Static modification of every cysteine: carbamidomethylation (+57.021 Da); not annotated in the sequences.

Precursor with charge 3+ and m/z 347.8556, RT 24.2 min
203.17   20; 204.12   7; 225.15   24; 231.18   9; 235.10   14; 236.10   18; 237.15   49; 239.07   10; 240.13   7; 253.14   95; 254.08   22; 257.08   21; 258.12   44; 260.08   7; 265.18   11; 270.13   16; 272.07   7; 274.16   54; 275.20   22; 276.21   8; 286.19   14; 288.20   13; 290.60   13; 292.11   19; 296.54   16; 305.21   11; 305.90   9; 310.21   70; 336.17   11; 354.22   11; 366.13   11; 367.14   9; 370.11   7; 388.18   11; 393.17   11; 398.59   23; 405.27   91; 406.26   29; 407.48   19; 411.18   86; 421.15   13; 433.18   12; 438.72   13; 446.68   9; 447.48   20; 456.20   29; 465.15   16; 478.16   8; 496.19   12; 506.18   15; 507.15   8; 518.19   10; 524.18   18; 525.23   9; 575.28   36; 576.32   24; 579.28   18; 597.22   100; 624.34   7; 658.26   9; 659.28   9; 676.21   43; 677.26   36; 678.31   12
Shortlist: {"IDHTGIMVR": 0.99}
Modifications: none; Mass error: +1.2 ppm; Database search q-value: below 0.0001; Protein: Uncharacterized protein YwbC (ywbC, P39586); Protein's organism: Bacillus subtilis; Measured neutral mass: 1040.545 Da; Residues the ladder does not order: I1-D2, V8-R9
What each peak is: 405.27 y3, 310.21 y8+++ or b6-H2O++, 274.16 y2, 676.21 y6, 575.28 y5, 406.26 y3 isotope, 257.08 y2-NH3, 524.18 b5, 288.20 y5++, 366.13 b3, 388.18 y3-NH3, 518.19 y4, 525.23 b5 isotope, 260.08 y4++, 272.07 y7+++

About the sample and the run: The analysed material came from Bacillus subtilis subsp. subtilis NCIB 3610 = ATCC 6051 = DSM 10. Recorded for this sample: strain: NCIB 3610; material: pellicle biofilm cells; time: 32 h. Protease used: trypsin. MS2 fragmentation method: HCD. Low-resolution MS/MS; allow 0.5 m/z on fragment masses.